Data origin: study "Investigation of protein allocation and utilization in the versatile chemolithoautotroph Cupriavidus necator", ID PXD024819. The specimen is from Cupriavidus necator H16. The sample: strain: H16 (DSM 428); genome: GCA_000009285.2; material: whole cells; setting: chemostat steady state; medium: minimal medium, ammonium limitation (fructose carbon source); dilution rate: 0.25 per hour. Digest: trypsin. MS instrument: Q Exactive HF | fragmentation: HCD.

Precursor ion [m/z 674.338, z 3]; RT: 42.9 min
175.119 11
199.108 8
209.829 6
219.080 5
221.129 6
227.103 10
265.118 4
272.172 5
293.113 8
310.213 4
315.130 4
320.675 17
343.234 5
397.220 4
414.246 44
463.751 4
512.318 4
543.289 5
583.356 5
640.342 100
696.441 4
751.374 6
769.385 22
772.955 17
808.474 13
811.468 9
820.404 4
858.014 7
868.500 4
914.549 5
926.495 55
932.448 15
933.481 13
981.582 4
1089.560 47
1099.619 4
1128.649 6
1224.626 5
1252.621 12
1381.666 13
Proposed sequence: IRLEALDDYYEPEPAAR
Probability: 99%
PTMs: none
Intensity explained: 79%
Bonds covered: 11 of 16
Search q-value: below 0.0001
Protein match: ABC transporter permease (H16_A3293, Q0K6K4)
Ion assignments:
175.119 11 y1
199.108 8 EP-CO internal
209.829 6 ?
219.080 5 ?
221.129 6 ?
227.103 10 EP internal
265.118 4 YE-CO internal
272.172 5 ?
293.113 8 YE internal
310.213 4 ?
315.130 4 ?
320.675 17 y6²⁺
343.234 5 ?
397.220 4 y4-NH3
414.246 44 y4
463.751 4 b8²⁺
512.318 4 b4
543.289 5 y5
583.356 5 b5
640.342 100 y6
696.441 4 b6
751.374 6 y7-H2O
769.385 22 y7
772.955 17 ?
808.474 13 ?
811.468 9 b7
820.404 4 ?
858.014 7 ?
868.500 4 ?
914.549 5 ?
926.495 55 b8
932.448 15 y8
933.481 13 ?
981.582 4 ?
1089.560 47 b9
1099.619 4 ?
1128.649 6 ?
1224.626 5 a10
1252.621 12 b10
1381.666 13 b11